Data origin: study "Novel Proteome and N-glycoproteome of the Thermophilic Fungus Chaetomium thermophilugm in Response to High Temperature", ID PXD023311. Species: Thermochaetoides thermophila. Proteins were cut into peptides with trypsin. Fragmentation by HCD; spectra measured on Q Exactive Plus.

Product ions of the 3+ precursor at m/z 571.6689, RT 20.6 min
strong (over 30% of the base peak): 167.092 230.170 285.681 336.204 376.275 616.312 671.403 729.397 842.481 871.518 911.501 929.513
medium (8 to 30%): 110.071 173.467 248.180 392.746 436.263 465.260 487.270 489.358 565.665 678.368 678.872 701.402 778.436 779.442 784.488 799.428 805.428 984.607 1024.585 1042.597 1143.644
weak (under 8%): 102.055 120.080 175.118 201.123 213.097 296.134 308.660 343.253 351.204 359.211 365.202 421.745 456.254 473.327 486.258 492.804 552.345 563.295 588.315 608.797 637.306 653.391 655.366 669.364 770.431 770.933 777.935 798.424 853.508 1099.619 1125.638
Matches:
#1 [+229.1629]-EQEIISLTH[+57.0215]K[+229.1629] 90%
Elemental formula: C70[13C]8H131N17[15N]2O23 | Calculated monoisotopic mass: 1711.9874 Da | Cleavages seen: 9 of 9 | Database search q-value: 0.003 | Species: Chaetomium thermophilum | Precursor neutral mass: 1711.985 Da | Residues the ladder does not order: none
Explained peaks: 102.055 [E immonium], 110.071 [H immonium], 201.123 [int IS], 230.170 [whole tag], 285.681 [y(2)²⁺], 296.134 [int TH[+57.0215]], 336.204 [y(3)²⁺], 359.211 [b(1)], 376.275 [y(1)], 392.746 [y(4)²⁺], 436.263 [y(5)²⁺], 487.270 [b(2)], 492.804 [y(6)²⁺], 552.345 [y(2)-H2O], 565.665 [precursor-H2O³⁺], 588.315 [a(3)], 616.312 [b(3)], 653.391 [y(3)-H2O], 669.364 [b(9)²⁺], 671.403 [y(3)], 701.402 [a(4)], 729.397 [b(4)], 784.488 [y(4)], 842.481 [b(5)], 853.508 [y(5)-H2O], 871.518 [y(5)], 911.501 [b(6)-H2O], 929.513 [b(6)], 984.607 [y(6)], 1024.585 [b(7)-H2O], 1042.597 [b(7)], 1125.638 [b(8)-H2O], 1143.644 [b(8)]